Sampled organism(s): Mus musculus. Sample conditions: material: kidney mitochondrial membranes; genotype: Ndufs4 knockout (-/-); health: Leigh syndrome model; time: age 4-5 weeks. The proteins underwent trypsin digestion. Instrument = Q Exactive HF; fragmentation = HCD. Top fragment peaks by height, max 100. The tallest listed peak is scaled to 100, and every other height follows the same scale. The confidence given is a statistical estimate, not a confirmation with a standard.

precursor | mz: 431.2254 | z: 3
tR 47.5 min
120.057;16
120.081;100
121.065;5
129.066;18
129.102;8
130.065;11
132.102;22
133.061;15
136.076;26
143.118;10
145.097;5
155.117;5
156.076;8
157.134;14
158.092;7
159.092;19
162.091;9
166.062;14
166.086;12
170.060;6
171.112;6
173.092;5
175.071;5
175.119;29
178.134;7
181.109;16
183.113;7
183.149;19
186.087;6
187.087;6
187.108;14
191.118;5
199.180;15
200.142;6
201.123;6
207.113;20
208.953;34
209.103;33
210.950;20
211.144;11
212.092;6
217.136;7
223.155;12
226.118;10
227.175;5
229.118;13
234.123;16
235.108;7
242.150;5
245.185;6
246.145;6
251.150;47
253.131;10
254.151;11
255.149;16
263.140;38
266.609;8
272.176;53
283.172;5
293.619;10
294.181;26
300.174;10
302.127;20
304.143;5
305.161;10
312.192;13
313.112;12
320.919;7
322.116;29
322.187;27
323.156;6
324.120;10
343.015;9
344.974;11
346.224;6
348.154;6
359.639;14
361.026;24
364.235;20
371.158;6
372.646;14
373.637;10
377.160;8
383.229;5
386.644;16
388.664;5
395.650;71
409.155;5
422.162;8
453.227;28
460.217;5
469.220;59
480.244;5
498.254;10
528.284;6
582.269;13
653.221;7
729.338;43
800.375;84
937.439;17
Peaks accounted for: [(175.12, "y1"), (322.19, "y2"), (453.23, "y3"), (582.27, "y4"), (729.34, "y5"), (800.38, "y6"), (937.44, "y7"), (469.22, "y7++"), (129.07, "b2"), (242.15, "b3"), (158.09, "y1-NH3"), (305.16, "y2-NH3"), (460.22, "y7-H2O++"), (348.15, "internal AFE"), (364.24, "internal ILH"), (120.08, "imm. F")]
Candidates, best first:
1) GAILHAFEMFR (99%)
Mods: none; Monoisotopic mass: 1290.6543 Da; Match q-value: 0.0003; Protein match: Meprin A subunit alpha (Mep1a, P28825); Protein positions: 92-102; Organism: Mus musculus; Measured neutral mass: 1290.654 Da; Residues the ladder does not order: G1-A2